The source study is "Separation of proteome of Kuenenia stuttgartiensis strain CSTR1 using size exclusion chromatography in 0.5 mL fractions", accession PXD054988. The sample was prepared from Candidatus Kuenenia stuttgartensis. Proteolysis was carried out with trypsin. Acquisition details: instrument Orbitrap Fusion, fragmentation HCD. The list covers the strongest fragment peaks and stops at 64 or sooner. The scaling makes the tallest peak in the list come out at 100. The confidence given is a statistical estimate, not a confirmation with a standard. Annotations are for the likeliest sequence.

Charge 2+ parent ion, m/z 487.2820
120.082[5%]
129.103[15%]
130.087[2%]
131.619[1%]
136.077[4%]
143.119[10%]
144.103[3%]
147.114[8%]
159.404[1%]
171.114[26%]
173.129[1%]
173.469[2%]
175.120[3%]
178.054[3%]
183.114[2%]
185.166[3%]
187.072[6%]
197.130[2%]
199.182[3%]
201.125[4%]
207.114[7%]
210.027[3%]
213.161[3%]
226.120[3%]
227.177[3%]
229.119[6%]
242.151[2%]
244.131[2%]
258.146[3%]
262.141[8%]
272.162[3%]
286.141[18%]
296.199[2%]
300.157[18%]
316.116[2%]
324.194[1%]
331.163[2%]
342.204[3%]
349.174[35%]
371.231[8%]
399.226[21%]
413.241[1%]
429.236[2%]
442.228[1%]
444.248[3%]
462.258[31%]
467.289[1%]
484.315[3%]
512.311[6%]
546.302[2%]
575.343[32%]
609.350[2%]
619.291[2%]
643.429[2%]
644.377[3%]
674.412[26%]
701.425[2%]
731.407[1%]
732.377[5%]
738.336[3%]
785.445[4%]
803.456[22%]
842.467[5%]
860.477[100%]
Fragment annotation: {"y1": 147.114, "y2": 262.141, "y3": 349.174, "y4": 462.258, "y5": 575.343, "y6": 674.412, "y7": 803.456, "y8": 860.477, "b2": 171.114, "b3": 300.157, "b4": 399.226, "b5": 512.311, "y1-H2O": 129.103, "y1-NH3": 130.087, "y2-H2O": 244.131, "y3-H2O": 331.163, "y4-H2O": 444.248, "y7-H2O": 785.445, "y8-H2O": 842.467, "a2": 143.119, "a3": 272.162, "a4": 371.231, "a5": 484.315, "internal IS-CO": 173.129, "internal IS-H2O": 183.114, "internal VI-CO": 185.166, "internal GE": 187.072, "internal II-CO": 199.182, "internal IS": 201.125, "internal VI": 213.161, "internal II": 227.177, "internal EV": 229.119, "internal GEV": 286.141, "internal EVI-H2O": 324.194, "internal EVI": 342.204, "internal IISD": 429.236}
Shortlist:
* IGEVIISDK (prob. 99%)
Modifications: none | Formula: C43H76N10O15 | Bonds covered: 8 of 8 | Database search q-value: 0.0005 | From protein: 3-dehydroquinate synthase (aroB, Q1PVR9) | Position in protein: 337-345 | Taxon: Kuenenia stuttgartiensis | Neutral mass: 972.549 Da